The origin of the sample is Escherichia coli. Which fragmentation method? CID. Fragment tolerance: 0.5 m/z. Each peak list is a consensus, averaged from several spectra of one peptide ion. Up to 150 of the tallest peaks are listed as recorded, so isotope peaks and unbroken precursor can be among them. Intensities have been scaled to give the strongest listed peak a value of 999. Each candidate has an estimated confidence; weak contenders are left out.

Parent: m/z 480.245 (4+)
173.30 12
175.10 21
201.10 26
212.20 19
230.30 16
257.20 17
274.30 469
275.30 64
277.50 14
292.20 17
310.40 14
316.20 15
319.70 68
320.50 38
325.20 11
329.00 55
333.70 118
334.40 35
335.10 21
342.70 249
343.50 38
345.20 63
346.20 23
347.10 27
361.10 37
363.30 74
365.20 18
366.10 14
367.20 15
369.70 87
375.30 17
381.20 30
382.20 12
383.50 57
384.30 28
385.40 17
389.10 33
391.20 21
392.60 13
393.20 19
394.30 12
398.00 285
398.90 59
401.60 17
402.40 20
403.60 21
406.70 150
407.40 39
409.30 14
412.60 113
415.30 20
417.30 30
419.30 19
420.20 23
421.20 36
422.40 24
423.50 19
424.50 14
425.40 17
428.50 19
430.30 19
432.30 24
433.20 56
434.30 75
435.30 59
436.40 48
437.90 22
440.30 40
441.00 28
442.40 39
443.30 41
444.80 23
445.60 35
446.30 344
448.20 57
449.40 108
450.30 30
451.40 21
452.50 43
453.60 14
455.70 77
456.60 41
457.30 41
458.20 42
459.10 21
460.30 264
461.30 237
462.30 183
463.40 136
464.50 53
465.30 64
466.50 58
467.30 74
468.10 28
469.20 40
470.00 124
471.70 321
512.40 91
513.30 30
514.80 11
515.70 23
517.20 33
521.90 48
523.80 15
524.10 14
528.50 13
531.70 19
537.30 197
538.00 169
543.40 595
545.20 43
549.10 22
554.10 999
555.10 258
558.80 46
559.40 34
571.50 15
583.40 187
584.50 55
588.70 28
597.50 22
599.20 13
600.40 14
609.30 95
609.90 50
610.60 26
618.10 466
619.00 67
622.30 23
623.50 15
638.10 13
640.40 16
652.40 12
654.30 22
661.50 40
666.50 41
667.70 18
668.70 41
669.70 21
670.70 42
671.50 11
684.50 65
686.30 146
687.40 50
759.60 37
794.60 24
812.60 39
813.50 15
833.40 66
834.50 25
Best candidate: RLIEATQFSM[+15.9949]AHQDVR
Probability: 99%
Competing matches: -
Modifications: oxidation on M10
Protein: Beta sliding clamp (dnaN, P0A988)
Residues: 137-152
Order not shown by the fragments: R1-E4, F8-A11, H12-D14
Annotation:
175.10	y1
274.30	y2
342.70	b6²⁺
369.70	y9³⁺
412.60	y10³⁺
446.30	y11³⁺
470.00	y12³⁺
512.40	b4
513.30	b4+i
554.10	y9²⁺
583.40	b5
584.50	b5+i
618.10	y10²⁺
654.30	y5
684.50	b6
812.60	b7
813.50	b7+i